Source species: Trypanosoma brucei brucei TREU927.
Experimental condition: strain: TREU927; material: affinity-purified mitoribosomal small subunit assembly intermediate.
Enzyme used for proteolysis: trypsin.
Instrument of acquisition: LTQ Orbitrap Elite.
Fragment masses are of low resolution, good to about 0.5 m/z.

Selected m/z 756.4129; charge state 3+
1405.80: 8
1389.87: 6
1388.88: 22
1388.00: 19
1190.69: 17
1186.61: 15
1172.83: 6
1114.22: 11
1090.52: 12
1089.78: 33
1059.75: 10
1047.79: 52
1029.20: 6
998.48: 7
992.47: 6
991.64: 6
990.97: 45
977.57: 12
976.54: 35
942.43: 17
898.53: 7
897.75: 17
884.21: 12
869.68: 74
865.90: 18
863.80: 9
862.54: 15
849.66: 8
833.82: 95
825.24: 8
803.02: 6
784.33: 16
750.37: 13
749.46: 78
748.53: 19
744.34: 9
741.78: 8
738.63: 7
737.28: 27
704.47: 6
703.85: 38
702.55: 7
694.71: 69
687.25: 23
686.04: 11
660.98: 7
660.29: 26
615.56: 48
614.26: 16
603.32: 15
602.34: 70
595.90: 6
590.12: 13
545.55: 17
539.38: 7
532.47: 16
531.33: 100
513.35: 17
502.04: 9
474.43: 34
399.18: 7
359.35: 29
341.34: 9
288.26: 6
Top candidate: YPGLAEFVVLTGASLFAGDALR
How sure: probable
Theoretical neutral mass: 2266.1998 Da | Share of listed intensity explained: 64% | Backbone bonds with an ion: 11 of 21 | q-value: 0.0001 | Source protein: Enoyl-CoA hydratase/isomerase domain-containing protein (Tb11.01.1910, Q383R4) | Organism: Trypanosoma brucei | Neutral mass: 2266.217 Da | Residues whose order the peaks leave open: Y1-V9, G12-A13, L21-R22
Annotated peaks:
| m/z | ion |
|---|---|
| 288.26 | y(2) |
| 341.34 | y(3)-H2O |
| 359.35 | y(3) |
| 474.43 | y(4) |
| 513.35 | y(5)-H2O |
| 531.33 | y(5) |
| 532.47 | y(5) isotope |
| 539.38 | y(11) 2+ |
| 545.55 | b(10) 2+ |
| 590.12 | y(12) 2+ |
| 595.90 | b(11) 2+ |
| 602.34 | y(6) |
| 603.32 | y(6) isotope |
| 615.56 | b(12)-H2O 2+ |
| 660.29 | b(13) 2+ |
| 694.71 | b(14)-H2O 2+ |
| 703.85 | b(14) 2+ |
| 749.46 | y(7) |
| 750.37 | y(7) isotope |
| 833.82 | b(16) 2+ |
| 862.54 | y(8) |
| 897.75 | b(18) 2+ |
| 976.54 | b(9) |
| 977.57 | b(9) isotope |
| 990.97 | b(20) 2+ |
| 1089.78 | b(10) |
| 1172.83 | b(11)-H2O |
| 1190.69 | b(11) |
| 1405.80 | b(14) |